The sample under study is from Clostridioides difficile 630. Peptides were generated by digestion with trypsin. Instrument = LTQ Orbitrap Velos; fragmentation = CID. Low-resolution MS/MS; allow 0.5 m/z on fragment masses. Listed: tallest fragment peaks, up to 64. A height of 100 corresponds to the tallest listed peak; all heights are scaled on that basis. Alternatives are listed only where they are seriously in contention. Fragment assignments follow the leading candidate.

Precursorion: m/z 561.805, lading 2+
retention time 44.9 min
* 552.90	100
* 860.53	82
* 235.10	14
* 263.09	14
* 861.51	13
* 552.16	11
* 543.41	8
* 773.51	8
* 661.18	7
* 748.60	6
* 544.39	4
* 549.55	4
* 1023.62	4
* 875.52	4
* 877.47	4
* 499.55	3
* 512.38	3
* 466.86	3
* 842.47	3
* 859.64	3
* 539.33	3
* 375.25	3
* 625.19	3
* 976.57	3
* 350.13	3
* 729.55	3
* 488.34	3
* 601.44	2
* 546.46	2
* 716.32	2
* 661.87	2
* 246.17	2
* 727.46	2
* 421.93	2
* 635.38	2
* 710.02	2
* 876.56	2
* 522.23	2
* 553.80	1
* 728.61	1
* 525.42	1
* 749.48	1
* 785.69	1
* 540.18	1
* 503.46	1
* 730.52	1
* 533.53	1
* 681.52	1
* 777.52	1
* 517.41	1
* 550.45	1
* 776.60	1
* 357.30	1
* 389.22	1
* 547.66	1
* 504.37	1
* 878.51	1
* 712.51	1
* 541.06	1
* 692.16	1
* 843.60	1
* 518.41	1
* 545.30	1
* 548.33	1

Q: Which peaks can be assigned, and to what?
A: y_3 +EVK at 375.25, y_4 +I at 488.34, y_5 +L at 601.44, y_7 +GD at 773.51, y_8 +S at 860.53, y_9 +Y at 1023.62, y_9++ at 512.38, b_2 +VY at 263.09, b_3 +S at 350.13, b_8 at 877.47, b_9 +V at 976.57, y_8-H2O at 842.47, a_2 at 235.10, prec-H2O++ at 552.90, y_8-H2O M+1 at 843.60, y_8 M+1 at 861.51, b_8 M+1 at 878.51

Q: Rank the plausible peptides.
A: VYSGDLIEVK
Confidence in the match: 0.99

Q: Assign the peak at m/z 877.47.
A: The peak at m/z 877.47 belongs to b_8, i.e. the first 8 residues (VYSGDLIE), charge 1+.

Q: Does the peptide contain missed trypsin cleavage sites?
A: Zero missed sites.

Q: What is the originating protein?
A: Pseudouridine synthase (CD630_10600, Q18AQ9), residues 59 to 68.

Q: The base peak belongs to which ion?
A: Ion prec-H2O++ is the peak at m/z 552.90: the whole peptide after loss of water.